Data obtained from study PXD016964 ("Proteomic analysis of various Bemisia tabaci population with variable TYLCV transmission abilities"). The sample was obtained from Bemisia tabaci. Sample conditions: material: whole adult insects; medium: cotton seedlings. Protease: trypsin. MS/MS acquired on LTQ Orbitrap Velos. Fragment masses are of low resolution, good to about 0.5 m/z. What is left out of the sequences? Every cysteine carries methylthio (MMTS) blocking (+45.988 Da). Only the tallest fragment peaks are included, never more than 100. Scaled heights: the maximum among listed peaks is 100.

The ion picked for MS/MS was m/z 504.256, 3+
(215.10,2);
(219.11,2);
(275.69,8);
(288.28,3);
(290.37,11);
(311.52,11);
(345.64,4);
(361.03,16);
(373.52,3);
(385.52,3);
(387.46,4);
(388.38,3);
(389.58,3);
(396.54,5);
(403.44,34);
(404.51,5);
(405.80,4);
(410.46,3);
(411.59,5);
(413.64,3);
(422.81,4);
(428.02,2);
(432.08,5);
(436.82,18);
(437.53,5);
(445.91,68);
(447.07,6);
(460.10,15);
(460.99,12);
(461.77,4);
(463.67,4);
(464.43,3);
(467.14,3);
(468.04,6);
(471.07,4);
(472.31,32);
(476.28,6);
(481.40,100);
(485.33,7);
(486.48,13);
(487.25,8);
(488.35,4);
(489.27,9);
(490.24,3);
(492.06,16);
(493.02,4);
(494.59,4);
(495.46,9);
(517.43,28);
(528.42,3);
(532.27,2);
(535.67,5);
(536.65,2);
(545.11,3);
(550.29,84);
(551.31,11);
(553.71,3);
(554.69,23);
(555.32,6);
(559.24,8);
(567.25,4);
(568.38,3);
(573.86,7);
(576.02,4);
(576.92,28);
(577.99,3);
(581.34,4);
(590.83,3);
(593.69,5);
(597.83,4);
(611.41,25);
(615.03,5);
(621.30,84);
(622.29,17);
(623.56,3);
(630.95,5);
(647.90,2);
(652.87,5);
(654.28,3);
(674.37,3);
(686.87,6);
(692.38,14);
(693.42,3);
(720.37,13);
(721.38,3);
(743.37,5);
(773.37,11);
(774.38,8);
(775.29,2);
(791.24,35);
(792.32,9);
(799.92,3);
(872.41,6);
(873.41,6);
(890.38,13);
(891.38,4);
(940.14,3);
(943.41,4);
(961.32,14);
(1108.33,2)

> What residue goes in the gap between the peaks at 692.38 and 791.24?
The residue mass of valine (V) is 99.07, which matches the gap of 98.86.

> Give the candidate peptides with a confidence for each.
1. ESNFVDVVAFLDR, probability 99%

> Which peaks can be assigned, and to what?
403.44 = y3 +LDR; 550.29 = y4 +F; 621.30 = y5 +A; 720.37 = y6 +V; 361.03 = y6++; 517.43 = y9++ +VDV; 692.38 = b6; 791.24 = b7 +V; 890.38 = b8 +V; 445.91 = b8++; 961.32 = b9 +A; 481.40 = b9++; 554.69 = b10++ +F; 611.41 = b11++ +L; 460.10 = b4-H2O; 559.24 = b5-H2O; 773.37 = b7-H2O; 436.82 = b8-H2O++; 472.31 = b9-H2O++; 404.51 = y3 M+1; 551.31 = y4 M+1; 622.29 = y5 M+1; 693.42 = b6 M+1; 721.38 = y6 M+1; 792.32 = b7 M+1; 891.38 = b8 M+1

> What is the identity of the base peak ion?
Ion: b9++. m/z: 481.40. Corresponds to the first 9 residues (ESNFVDVVA), charge 2+.

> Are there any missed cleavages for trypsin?
None.